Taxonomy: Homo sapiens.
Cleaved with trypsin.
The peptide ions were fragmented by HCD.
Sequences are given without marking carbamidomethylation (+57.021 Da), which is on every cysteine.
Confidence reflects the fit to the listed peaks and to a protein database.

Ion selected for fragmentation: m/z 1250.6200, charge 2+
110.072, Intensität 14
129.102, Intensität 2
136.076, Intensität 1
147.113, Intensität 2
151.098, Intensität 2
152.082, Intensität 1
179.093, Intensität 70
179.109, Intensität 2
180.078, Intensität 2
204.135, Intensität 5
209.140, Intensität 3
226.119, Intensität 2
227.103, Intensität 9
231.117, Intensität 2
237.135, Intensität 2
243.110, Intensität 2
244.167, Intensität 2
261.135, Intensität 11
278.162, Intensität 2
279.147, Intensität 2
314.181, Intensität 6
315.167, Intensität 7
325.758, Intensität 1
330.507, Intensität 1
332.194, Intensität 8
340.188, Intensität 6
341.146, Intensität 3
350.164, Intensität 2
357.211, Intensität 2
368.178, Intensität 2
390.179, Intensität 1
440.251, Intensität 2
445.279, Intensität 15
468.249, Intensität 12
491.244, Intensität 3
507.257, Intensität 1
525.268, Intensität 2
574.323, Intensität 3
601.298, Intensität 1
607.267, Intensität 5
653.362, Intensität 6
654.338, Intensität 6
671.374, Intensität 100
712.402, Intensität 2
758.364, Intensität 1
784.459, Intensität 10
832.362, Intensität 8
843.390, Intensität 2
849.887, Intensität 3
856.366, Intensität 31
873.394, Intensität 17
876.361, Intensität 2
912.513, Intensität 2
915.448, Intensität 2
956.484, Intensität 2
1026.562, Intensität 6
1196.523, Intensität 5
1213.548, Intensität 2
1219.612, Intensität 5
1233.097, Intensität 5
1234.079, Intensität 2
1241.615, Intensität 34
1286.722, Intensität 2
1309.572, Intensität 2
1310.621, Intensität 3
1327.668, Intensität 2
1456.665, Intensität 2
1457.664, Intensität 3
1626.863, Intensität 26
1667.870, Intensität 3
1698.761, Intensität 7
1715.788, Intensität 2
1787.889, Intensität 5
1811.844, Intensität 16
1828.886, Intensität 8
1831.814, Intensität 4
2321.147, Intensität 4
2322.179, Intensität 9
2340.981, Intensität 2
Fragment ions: imm H 110.072; y1-H2O 129.102; imm Y 136.076; y1 147.113; a1 152.082; b1 180.078; y2 204.135; int(PQ) 226.119; int(PE) 227.103; int(VM) 231.117; int(NQ) 243.110; b2-H2O 261.135; b2 279.147; y3-H2O 314.181; y3-NH3 315.167; y3 332.194; int(IPE) 340.188; int(DPQ) 341.146; int(FNQ) 390.179; y4 445.279; int(QIPE) 468.249; b4-H2O 491.244; int(PELQG) 525.268; y5 574.323; int(PQDLF) 601.298; y6-H2O 653.362; y6-NH3 654.338; y6 671.374; y7 784.459; b14-H2O(2+) 849.887; b7-H2O 856.366; y8 912.513; y9 1026.562; b10-H2O 1196.523; prec-H2O(2+) 1241.615; y11 1286.722; b11-H2O 1309.572; b12-H2O 1456.665; b12-NH3 1457.664; y14 1626.863; b14-H2O 1698.761; b15-H2O 1811.844; y16 1828.886; y20 2321.147
Sequence: [+42.0106]-HVMVYSDPQDLFNQIPELQGK
Match probability: 99%
Modifications: acetylation on the N-terminus
Theoretical neutral mass: 2499.2104 Da
Mass error: +6.0 ppm
Backbone bonds with an ion: 14 of 20
From protein: von Willebrand factor A domain-containing protein 2 (VWA2, Q5GFL6)